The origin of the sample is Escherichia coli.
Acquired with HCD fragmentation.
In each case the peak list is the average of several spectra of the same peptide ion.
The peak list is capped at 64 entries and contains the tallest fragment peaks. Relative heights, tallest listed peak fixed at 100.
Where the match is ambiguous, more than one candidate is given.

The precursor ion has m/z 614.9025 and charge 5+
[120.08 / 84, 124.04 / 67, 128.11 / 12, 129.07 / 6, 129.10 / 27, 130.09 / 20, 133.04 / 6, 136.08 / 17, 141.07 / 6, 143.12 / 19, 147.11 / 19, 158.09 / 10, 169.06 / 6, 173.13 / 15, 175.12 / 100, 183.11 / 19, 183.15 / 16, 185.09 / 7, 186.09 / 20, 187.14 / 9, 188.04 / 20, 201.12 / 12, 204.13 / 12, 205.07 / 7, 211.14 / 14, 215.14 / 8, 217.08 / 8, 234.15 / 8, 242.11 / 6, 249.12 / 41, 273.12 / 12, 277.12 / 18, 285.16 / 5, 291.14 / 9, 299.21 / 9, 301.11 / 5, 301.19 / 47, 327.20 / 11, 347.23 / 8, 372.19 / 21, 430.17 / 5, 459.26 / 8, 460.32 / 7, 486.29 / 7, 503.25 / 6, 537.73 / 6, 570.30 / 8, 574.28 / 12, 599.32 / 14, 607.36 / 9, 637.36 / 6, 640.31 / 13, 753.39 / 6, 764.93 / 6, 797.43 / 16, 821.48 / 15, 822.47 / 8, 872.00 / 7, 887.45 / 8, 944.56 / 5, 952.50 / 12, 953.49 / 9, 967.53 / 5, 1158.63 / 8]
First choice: IN(+0.98)PEANHEHVC(+57.02)LLGC(+57.02)GVTTGIGAVHNTAK
Certainty: 40%
Competing matches: INPEAN(+0.98)HEHVC(+57.02)LLGC(+57.02)GVTTGIGAVHNTAK (prob. 15%)
Localization is not certain.
What each peak is for the leading candidate:
| m/z | ion |
|---|---|
| 301.19 | y3-H2O+ |
| 129.10 | y1-H2O+ |
| 130.09 | y1-NH3+ |
| 147.11 | y1+ |
| 797.43 | y8+ |
| 201.12 | a2+ |
| 570.30 | y5+ |
| 133.04 | immonium C(cam) |
| 967.53 | y10+ |